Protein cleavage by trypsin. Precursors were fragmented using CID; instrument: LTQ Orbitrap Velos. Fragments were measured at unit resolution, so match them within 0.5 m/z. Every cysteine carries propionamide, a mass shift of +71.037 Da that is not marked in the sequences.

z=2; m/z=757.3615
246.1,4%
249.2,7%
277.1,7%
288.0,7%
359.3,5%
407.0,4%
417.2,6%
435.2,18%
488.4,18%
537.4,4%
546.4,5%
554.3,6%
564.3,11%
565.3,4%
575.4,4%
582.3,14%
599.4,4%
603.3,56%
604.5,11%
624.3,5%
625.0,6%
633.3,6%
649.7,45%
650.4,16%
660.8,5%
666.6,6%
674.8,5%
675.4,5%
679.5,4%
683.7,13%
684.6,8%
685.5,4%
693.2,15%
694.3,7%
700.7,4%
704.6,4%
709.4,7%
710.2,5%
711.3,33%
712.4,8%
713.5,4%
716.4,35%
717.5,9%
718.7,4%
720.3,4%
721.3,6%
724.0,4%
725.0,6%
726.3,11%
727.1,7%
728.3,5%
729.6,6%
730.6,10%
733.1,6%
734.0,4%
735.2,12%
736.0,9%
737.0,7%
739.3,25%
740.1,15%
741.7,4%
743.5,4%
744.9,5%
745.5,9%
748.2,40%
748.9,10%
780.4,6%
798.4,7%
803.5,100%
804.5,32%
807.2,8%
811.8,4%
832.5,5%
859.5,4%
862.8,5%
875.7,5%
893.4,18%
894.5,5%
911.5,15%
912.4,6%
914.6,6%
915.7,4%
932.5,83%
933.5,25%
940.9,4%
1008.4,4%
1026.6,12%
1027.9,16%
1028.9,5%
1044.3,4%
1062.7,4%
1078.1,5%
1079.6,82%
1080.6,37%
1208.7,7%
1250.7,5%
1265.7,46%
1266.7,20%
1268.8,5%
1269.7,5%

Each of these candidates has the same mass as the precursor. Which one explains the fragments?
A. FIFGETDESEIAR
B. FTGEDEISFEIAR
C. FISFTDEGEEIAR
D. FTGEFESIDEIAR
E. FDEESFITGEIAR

The answer is D. Ion types: b and y; matched: 8 for A, 14 for B, 9 for C, 20 for D and 6 for E.

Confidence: 0.99
Ions assigned:
y2	246.1
y3	359.3
y4	488.4
y5	603.3
y6	716.4
y7	803.5
y8	932.5
y9	1079.6
y10	1208.7
y11	1265.7
b2	249.2
b4	435.2
b5	582.3
b6	711.3
b7	798.4
b8	911.5
b9	1026.6
y8-H2O	914.6
b4-H2O	417.2
b5-H2O	564.3
b7-H2O	780.4
b8-H2O	893.4
b9-H2O	1008.4
a5	554.3
p-H2O²⁺	748.2
y5 isotope	604.5
b6 isotope	712.4
y6 isotope	717.5
y7 isotope	804.5
b8-H2O isotope	894.5
b8 isotope	912.4
y8-H2O isotope	915.7
y8 isotope	933.5
y9 isotope	1080.6
y11 isotope	1266.7